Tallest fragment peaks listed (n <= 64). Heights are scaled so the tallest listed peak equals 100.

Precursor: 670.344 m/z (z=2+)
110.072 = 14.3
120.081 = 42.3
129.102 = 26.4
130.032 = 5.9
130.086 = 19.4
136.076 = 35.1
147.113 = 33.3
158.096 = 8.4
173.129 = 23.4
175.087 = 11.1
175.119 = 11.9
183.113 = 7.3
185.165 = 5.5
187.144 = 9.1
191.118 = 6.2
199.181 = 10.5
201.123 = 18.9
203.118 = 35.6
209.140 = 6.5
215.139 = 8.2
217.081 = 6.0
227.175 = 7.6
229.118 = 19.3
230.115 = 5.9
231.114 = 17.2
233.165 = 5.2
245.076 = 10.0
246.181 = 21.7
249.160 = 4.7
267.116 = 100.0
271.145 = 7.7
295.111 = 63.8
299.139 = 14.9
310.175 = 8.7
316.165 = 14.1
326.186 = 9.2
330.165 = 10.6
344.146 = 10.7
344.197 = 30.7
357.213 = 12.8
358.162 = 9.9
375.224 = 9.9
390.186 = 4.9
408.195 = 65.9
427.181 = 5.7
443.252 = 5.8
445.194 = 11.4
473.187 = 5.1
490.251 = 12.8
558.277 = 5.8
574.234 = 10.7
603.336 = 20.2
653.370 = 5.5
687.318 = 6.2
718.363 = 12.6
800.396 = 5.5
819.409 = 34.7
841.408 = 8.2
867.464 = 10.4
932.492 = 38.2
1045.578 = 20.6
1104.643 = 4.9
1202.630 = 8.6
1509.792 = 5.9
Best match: M[Oxidation]FLLTDLDEVK, very strong, 99%
Elemental formula: C60H98N12O20S
Calculated monoisotopic mass: 1338.6741 Da
Bonds covered: 9 of 10
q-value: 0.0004
Explained peaks:
110.072 = 14.3 "?"
120.081 = 42.3 "imm. F"
129.102 = 26.4 "y1-H2O"
130.032 = 5.9 "?"
130.086 = 19.4 "y1-NH3"
136.076 = 35.1 "?"
147.113 = 33.3 "y1"
158.096 = 8.4 "?"
173.129 = 23.4 "?"
175.087 = 11.1 "?"
175.119 = 11.9 "?"
183.113 = 7.3 "?"
185.165 = 5.5 "?"
187.144 = 9.1 "LT-CO internal"
191.118 = 6.2 "?"
199.181 = 10.5 "LL-CO internal"
201.123 = 18.9 "DL-CO internal"
203.118 = 35.6 "?"
209.140 = 6.5 "?"
215.139 = 8.2 "LT internal"
217.081 = 6.0 "TD internal"
227.175 = 7.6 "LL internal"
229.118 = 19.3 "DL internal"
230.115 = 5.9 "?"
231.114 = 17.2 "b2-CH4SO"
233.165 = 5.2 "?"
245.076 = 10.0 "DE internal"
246.181 = 21.7 "y2"
249.160 = 4.7 "?"
267.116 = 100.0 "a2"
271.145 = 7.7 "?"
295.111 = 63.8 "b2"
299.139 = 14.9 "?"
310.175 = 8.7 "?"
316.165 = 14.1 "?"
326.186 = 9.2 "?"
330.165 = 10.6 "LTD internal"
344.146 = 10.7 "DLD internal"
344.197 = 30.7 "b3-CH4SO"
357.213 = 12.8 "y3-H2O"
358.162 = 9.9 "LDE internal"
375.224 = 9.9 "y3"
390.186 = 4.9 "b3-H2O"
408.195 = 65.9 "b3"
427.181 = 5.7 "?"
443.252 = 5.8 "LLTD internal"
445.194 = 11.4 "TDLD internal"
473.187 = 5.1 "DLDE internal"
490.251 = 12.8 "y4"
558.277 = 5.8 "?"
574.234 = 10.7 "?"
603.336 = 20.2 "y5"
653.370 = 5.5 "?"
687.318 = 6.2 "?"
718.363 = 12.6 "y6"
800.396 = 5.5 "?"
819.409 = 34.7 "y7"
841.408 = 8.2 "?"
867.464 = 10.4 "?"
932.492 = 38.2 "y8"
1045.578 = 20.6 "y9"
1104.643 = 4.9 "?"
1202.630 = 8.6 "?"
1509.792 = 5.9 "?"

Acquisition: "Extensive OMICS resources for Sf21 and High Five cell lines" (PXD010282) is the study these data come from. Organisms in this study: Spodoptera frugiperda and Trichoplusia ni. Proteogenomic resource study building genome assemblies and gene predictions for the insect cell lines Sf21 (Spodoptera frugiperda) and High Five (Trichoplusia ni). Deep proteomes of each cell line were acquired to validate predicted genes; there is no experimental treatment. The sample: strain: Sf21; material: cells; extract: tryptic peptides, high pH reversed-phase prefractionated; method: MaxQuant Andromeda peak list, HCD FTMS. Digestion enzyme: trypsin. Where isotope peaks gave a fragment's charge, it was converted to its singly charged m/z.